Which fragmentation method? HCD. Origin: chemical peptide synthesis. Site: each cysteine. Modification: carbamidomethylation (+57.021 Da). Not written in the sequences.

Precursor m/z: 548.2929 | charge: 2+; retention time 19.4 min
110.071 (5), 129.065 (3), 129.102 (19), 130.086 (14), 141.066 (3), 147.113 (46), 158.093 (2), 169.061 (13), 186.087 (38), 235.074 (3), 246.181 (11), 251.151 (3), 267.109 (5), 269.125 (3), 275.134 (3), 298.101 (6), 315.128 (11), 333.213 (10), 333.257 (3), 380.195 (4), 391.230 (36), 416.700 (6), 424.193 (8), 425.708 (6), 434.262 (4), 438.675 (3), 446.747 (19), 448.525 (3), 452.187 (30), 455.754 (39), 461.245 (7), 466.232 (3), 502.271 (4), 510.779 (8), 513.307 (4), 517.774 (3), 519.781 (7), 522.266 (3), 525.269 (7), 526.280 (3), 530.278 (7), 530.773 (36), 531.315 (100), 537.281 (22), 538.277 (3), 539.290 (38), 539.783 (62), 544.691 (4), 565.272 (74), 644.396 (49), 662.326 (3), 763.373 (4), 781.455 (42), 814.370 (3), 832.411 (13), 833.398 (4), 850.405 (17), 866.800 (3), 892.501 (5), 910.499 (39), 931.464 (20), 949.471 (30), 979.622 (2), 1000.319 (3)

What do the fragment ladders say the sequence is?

A precursor at m/z 548.2929 with charge 2+ means a neutral mass of 1094.571 Da.

y series, C-terminal residue first, counted from water plus a proton (19.018):
y1 147.113: +128.095 = K
y2 246.181: +99.068 = V
y3 333.213: +87.032 = S
y4 434.262: +101.049 = T
y5 531.315: +97.053 = P
y6 644.396: +113.081 = L/I
y7 781.455: +137.059 = H
y8 910.499: +129.044 = E
Spacing between the final y ion and MH+: 185.08 = possibly A + N, or G + Q

b series, N-terminal end first, starting from the mass of a proton (1.007):
b2 186.087: +185.080 = possibly A + N, or G + Q
b3 315.128: +129.041 = E
b4 452.187: +137.059 = H
b5 565.272: +113.085 = L/I
b6 662.326: +97.054 = P
b7 763.373: +101.047 = T
b8 850.405: +87.032 = S
b9 949.471: +99.066 = V
From the end of the b ladder to the whole peptide (MH+, less water): 128.10 = K

From these steps alone: [185.080 Da]EHLPTSVK. L is written for L/I.

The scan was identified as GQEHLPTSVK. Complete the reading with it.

- GQ: calculated 185.080, observed 185.080
Its calculated mass is 1094.572 Da, and the precursor gives 1094.571.

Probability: 99%
Ions assigned: 110.07 is immonium H | 129.10 is y1-18 | 130.09 is y1-17 | 147.11 is y1 | 158.09 is a2 | 169.06 is b2-17 | 186.09 is b2 | 246.18 is y2 | 251.15 is int. HL | 267.11 is int. EH | 298.10 is b3-17 | 315.13 is b3 | 333.21 is y3 | 380.20 is int. EHL | 391.23 is y7^2 | 416.70 is b8-18^2 | 424.19 is a4 | 425.71 is b8^2 | 434.26 is y4 | 446.75 is y8-18^2 | 452.19 is b4 | 455.75 is y8^2 | 466.23 is b9-18^2 | 510.78 is y9-18^2 | 513.31 is y5-18 | 519.78 is y9^2 | 531.32 is y5 | 537.28 is a5 | 539.29 is parent-18^2 | 539.78 is parent-17^2 | 565.27 is b5 | 644.40 is y6 | 662.33 is b6 | 763.37 is b7 | 781.46 is y7 | 850.41 is b8 | 910.50 is y8 | 931.46 is b9-18 | 949.47 is b9